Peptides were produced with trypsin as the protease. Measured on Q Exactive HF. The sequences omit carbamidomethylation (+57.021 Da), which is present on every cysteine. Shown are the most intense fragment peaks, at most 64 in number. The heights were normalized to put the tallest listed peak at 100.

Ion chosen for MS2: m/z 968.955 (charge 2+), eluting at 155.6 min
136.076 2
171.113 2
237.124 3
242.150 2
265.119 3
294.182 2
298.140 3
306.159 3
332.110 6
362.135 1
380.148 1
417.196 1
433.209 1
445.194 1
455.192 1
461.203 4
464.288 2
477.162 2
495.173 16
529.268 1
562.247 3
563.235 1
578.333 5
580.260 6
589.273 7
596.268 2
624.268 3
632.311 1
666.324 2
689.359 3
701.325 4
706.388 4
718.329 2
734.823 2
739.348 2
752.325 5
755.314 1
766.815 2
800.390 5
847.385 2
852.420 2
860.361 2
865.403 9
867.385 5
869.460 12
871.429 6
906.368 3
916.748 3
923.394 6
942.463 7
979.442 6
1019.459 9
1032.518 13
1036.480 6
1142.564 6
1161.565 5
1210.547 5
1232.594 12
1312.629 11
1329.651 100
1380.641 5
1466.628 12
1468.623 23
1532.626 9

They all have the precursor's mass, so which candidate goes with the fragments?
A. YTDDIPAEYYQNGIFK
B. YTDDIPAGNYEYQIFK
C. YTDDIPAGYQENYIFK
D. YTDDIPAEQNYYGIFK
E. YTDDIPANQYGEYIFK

A: YTDDIPAEYYQNGIFK. A count of matched b and y ions gives 12 for A, 7 for B, 7 for C, 9 for D and 7 for E.

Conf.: 0.99
Matched peaks: y2 294.182, y4 464.288, y5 578.333, y6 706.388, y7 869.460, y8 1032.518, y9 1161.565, y10 1232.594, y11 1329.651, b2 265.119, b3 380.148, b4 495.173, y6-NH3 689.359, y7-NH3 852.420, y11-NH3 1312.629, b3-H2O 362.135, b4-H2O 477.162, a2 237.124, GI internal 171.113, PAE internal 298.140, TDD internal 332.110, TDDI internal 445.194, YYQ internal 455.192, PAEY internal 461.203, PAEYY internal 624.268, PAEYYQ internal 752.325, Y immonium 136.076